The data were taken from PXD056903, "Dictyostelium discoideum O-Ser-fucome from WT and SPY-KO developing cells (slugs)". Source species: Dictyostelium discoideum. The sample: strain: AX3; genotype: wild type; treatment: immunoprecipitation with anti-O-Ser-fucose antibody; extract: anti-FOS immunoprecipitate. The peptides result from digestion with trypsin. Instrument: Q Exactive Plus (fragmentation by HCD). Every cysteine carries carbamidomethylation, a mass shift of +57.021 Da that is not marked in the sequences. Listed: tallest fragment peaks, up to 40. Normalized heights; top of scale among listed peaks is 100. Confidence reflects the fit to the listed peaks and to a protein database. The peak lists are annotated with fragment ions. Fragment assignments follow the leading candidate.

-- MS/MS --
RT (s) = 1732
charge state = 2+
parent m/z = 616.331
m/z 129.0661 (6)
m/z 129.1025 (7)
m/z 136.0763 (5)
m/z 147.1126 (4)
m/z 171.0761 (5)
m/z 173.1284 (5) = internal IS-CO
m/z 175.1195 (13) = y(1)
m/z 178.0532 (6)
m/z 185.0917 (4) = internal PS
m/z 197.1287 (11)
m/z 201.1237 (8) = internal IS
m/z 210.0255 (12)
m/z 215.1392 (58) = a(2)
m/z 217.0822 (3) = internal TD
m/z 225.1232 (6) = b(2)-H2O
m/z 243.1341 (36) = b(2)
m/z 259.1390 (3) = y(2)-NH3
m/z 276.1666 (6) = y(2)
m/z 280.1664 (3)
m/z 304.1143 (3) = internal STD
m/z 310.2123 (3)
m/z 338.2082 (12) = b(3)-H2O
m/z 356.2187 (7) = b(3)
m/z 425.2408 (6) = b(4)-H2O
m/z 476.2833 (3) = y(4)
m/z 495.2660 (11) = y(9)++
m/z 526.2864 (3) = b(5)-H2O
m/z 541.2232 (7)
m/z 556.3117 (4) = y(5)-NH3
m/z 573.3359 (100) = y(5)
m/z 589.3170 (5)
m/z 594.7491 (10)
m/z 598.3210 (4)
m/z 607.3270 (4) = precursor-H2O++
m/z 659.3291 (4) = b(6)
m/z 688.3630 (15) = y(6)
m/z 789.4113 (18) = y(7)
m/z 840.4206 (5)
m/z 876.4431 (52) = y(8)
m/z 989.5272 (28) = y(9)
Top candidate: EIISTDPSITR [confident]
PTMs: none
Calculated mass: 1230.6456 Da
Explained intensity: 81%
Bond coverage: 8 of 10
Protein's organism: Dictyostelium discoideum
Order taken from the database: E1-I2, S8-I9